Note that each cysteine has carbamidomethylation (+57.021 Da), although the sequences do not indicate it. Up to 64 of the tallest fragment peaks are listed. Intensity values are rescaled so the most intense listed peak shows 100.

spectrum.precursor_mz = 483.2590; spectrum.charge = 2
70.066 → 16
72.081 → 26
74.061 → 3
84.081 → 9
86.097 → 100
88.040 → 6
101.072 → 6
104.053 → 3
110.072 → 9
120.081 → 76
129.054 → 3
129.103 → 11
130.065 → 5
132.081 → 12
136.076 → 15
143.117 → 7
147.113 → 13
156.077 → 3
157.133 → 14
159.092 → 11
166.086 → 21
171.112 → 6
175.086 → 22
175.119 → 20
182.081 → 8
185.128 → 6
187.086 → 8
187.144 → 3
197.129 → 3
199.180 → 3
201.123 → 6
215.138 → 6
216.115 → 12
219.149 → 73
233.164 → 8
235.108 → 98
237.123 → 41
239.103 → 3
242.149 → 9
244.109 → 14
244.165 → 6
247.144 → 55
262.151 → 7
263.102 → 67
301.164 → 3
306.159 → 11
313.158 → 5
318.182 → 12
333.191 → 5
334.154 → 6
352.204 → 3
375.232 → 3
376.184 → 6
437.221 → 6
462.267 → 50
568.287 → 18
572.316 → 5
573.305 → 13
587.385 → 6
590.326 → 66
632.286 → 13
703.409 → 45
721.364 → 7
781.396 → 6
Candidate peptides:
1. DFLQSLSR (confidence 99%)
Molecular formula: C42H68N12O14
Cleavages seen: 6 of 7
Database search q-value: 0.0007
Residues whose order the peaks leave open: D1-F2
Peak assignments: imm(L/I) 86.10, a1+ 88.04, imm(Q) 101.07, imm(F) 120.08, y1+ 175.12, int(SL) 201.12, a2+ 235.11, int(LQ) 242.15, y2+ 262.15, b2+ 263.10, y6++ 352.20, y3+ 375.23, b3+ 376.18, y4+ 462.27, y5-H2O+ 572.32, y5-NH3+ 573.31, y5+ 590.33, y6+ 703.41

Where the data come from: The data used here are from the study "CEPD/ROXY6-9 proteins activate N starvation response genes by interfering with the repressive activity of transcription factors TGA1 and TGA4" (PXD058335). Biological source: Arabidopsis thaliana. Proximity labeling (TurboID) was used to identify proteins near the glutaredoxin-like protein ROXY9/CEPD in Arabidopsis roots, to understand how CEPDs activate nitrogen starvation response genes through TGA1/TGA4 transcription factors. Roots from UBQ10:HA2-TurboID-ROXY9 lines (cepd quadruple mutant background) and a UBQ10:HA2-TurboID control line, grown under full-nutrition or full-to-low nitrogen transfer regimes, were biotin-labeled in 4 independent experiments. Enzyme: trypsin. Measured on Q Exactive HF. The software merged each recognised isotope cluster into one peak at charge 1.